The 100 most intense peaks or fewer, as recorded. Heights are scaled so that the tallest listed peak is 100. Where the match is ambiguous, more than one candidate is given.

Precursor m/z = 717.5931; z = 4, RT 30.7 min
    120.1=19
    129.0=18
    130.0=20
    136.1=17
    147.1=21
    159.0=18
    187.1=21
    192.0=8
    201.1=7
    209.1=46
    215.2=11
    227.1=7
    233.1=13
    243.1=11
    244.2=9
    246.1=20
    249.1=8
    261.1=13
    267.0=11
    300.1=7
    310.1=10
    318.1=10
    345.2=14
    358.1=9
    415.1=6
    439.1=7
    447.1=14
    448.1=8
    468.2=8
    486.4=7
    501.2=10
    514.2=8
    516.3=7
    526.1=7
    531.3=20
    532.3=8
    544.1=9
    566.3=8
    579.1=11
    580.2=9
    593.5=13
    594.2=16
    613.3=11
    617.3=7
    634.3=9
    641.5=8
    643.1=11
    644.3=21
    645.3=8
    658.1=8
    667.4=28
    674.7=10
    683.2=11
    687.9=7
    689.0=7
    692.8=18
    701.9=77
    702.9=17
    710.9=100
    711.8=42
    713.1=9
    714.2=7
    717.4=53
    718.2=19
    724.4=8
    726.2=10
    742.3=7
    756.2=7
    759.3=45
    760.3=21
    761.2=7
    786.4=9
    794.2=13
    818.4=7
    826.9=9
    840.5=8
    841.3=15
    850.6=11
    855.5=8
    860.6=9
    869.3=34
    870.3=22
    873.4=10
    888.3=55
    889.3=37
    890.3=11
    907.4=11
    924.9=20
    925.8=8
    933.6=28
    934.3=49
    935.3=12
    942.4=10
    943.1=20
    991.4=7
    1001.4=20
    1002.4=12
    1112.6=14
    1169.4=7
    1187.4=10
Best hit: AHTEEDFREAFSPYGEIEDIWVVK
Probability correct: 99%
Also possible: none in contention
PTMs: none
Elemental formula: C131H187N31O42
Theoretical neutral mass: 2866.3450 Da
Precursor mass error: -0.6 ppm
Matched intensity: 50%
Bonds covered: 15 of 23
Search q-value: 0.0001
Source protein: RE70333p (cg1316, Q9VZE4)
Residues: 37-60
Precursor neutral mass: 2866.343 Da
Residues the ladder does not order: A1-H2, E5-D6, F7-F11, P13-Y14, E18-D19
Fragment matches: 120.1 Imm-F, 129.0 y1-H2O, 130.0 y1-NH3, 136.1 Imm-Y, 147.1 y1, 159.0 Imm-W, 209.1 b2, 246.1 y2, 310.1 b3, 345.2 y3, 439.1 b4, 514.2 y4-NH3, 531.3 y4, 532.3 y4 13C, 644.3 y5, 645.3 y5 13C, 667.4 b11++, 683.2 b6, 701.9 b12-H2O++, 710.9 b12++, 713.1 prec-H2O++++, 724.4 y12++, 759.3 y6 or b13++, 841.3 y14++ or b14++, 869.3 b15++, 888.3 y7, 889.3 y7 13C, 934.3 b16++, 1001.4 y8, 1002.4 y8 13C, 1112.6 b19++, 1187.4 y10

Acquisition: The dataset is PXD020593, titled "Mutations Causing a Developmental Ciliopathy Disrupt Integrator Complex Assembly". Species listed for the study: Drosophila melanogaster and Homo sapiens. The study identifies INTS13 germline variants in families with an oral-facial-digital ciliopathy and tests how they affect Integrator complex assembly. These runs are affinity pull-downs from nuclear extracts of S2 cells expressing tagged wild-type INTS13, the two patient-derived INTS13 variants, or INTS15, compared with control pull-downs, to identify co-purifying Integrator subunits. Experimental condition: strain: S2. The digestion used trypsin. The instrument used was Orbitrap Fusion. Fragment masses are of low resolution, good to about 0.5 m/z.